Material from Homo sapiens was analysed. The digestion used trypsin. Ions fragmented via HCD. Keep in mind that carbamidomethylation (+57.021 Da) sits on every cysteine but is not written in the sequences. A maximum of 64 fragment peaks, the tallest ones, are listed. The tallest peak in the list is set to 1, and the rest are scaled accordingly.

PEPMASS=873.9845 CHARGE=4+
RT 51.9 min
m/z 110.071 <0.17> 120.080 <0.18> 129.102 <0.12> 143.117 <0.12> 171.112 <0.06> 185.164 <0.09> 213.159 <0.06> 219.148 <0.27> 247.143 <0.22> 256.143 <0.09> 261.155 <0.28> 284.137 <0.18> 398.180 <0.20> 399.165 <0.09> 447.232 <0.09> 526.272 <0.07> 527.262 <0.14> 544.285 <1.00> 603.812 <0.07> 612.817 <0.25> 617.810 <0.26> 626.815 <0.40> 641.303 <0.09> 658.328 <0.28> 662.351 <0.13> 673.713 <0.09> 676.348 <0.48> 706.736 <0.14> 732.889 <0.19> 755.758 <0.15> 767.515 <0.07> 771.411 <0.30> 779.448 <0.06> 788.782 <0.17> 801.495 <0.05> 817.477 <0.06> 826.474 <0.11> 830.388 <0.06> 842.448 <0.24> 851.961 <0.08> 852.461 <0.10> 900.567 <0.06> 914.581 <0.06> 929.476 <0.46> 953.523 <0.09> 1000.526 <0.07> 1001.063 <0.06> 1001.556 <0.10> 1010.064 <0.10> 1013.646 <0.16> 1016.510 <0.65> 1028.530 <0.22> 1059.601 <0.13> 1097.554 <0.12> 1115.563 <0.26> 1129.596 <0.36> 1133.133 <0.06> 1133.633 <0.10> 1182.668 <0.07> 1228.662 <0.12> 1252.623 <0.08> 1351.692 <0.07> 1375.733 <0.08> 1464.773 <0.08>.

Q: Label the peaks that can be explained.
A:
110.071 imm. H
120.080 imm. F
129.102 y1-H2O+
143.117 a2+
171.112 b2+
185.164 int(VI-CO)
213.159 int(VI)
219.148 int(VF-CO)
247.143 int(VF)
256.143 int(PW-CO)
261.155 y2+
284.137 int(PW)
398.180 int(NPW)
447.232 y3+
526.272 y4-H2O+
527.262 y4-NH3+
544.285 y4+
617.810 b12-H2O++
626.815 b12++
641.303 y5-NH3+
658.328 y5+
673.713 b19+++
676.348 b13++
706.736 b20+++
732.889 b14++
755.758 b21+++
771.411 y6+
788.782 b22+++
826.474 b23+++
830.388 b8+
842.448 y7+
851.961 b16-H2O++
852.461 b16-NH3++
953.523 b18++
1001.063 b19-H2O++
1001.556 b19-NH3++
1010.064 b19++
1016.510 y9+
1028.530 b10+
1059.601 b20++
1097.554 b11-H2O+
1115.563 b11+
1129.596 y10+
1133.133 b21++
1133.633 b21++ iso1
1182.668 b22++
1228.662 y11+
1252.623 b12+
1351.692 b13+
1375.733 y12+
1464.773 b14+

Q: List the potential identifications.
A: GLETGSREVVSHVIKQGKIVFVLSSALNPWNK
Conf.: high
Next best: n/a

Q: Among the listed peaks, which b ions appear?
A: b2, b8, b10, b11, b12, b13, b14, b18, b19, b20, b21, b22 and b23.

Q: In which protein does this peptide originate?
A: 4-hydroxyphenylpyruvate dioxygenase (HPD, P32754), residues 49 to 80.